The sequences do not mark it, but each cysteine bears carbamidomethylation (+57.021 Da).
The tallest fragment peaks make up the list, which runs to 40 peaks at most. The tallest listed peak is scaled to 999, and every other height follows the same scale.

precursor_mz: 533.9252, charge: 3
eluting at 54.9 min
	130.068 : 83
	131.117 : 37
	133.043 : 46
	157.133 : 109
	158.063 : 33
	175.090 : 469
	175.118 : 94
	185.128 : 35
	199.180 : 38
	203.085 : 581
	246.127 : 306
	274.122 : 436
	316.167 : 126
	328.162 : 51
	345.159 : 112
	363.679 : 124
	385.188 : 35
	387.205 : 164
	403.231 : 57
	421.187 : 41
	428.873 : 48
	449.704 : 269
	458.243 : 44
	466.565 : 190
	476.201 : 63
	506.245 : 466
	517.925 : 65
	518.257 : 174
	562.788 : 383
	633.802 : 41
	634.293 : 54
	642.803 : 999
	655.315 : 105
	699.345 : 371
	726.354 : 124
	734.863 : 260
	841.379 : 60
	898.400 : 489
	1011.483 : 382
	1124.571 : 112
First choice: MAICILGDAHDLDR
Certainty: 0.99
Modifications: only the fixed ones
Formula: C66H110N20O22S2
Theoretical neutral mass: 1598.7545 Da
Precursor error: -0.5 ppm
Share of listed intensity explained: 96%
Protein: Large ribosomal subunit protein uL1B (rpl101, O74836)
Location: 62-75
Organism: Schizosaccharomyces pombe
Termini: one end was not made by the enzyme
Stretches of unproven order: L12-D13
Peaks accounted for: 133.043 is imm C(cam); 157.133 is int. AI-CO; 175.090 is a2; 175.118 is y1; 185.128 is int. AI; 203.085 is b2; 246.127 is int. IC-CO; 274.122 is int. IC; 316.167 is b3; 328.162 is y5++; 345.159 is int. AIC; 363.679 is y6++; 387.205 is int. ICI; 403.231 is y3; 428.873 is y11+++; 449.704 is y8++; 458.243 is int. AICI; 466.565 is y12+++; 476.201 is b4; 506.245 is y9++; 518.257 is y4; 562.788 is y10++; 633.802 is y11-H2O++; 634.293 is y11-NH3++; 642.803 is y11++; 655.315 is y5; 699.345 is y12++; 726.354 is y6; 734.863 is y13++; 841.379 is y7; 898.400 is y8; 1011.483 is y9; 1124.571 is y10

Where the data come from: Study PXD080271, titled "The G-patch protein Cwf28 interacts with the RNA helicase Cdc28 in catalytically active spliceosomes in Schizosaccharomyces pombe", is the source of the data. The specimen is from Schizosaccharomyces pombe. Conditions of this sample: strain: h- cwf28-TAP::KanMX4; genotype: Cwf28 C-terminally TAP-tagged; material: tandem affinity purification eluate from cells; treatment: bait: Cwf28-TAP; medium: YE + 5S, 32 °C; extract: tandem affinity purification, tryptic digest. Protease: trypsin. Tandem mass spectra were obtained on LTQ Orbitrap Elite by means of HCD fragmentation.